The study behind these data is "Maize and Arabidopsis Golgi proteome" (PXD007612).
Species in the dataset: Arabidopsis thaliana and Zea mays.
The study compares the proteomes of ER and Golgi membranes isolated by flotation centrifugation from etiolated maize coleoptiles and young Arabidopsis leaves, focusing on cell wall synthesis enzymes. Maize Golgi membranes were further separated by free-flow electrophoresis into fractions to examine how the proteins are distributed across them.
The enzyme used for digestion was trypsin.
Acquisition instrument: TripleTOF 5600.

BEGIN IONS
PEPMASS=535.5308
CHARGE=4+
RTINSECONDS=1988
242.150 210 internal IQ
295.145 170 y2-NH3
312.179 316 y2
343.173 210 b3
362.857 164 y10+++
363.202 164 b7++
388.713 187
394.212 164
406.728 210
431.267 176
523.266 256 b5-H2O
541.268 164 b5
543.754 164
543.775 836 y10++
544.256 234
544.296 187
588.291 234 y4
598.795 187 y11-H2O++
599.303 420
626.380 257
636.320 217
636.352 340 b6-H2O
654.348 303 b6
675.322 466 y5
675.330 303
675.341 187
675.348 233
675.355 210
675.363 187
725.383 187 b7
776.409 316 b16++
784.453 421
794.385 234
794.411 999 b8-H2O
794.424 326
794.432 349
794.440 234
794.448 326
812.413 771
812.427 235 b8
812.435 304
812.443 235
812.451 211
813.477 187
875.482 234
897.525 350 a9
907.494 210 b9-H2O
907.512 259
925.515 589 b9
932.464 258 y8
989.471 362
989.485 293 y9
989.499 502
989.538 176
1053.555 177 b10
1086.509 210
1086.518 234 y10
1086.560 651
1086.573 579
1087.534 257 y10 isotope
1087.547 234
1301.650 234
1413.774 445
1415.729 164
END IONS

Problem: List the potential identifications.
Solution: EGRPTLASIQPGGTVSFEHR
Estimated confidence: 99%

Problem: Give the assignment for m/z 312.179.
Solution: m/z 312.179: y2, the last 2 residues (HR), charge 1+.

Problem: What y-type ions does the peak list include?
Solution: y2, y4, y5, y8, y9 and y10.

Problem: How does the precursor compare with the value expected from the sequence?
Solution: Since the calculated m/z is 535.5290, the error works out to +3.4 ppm.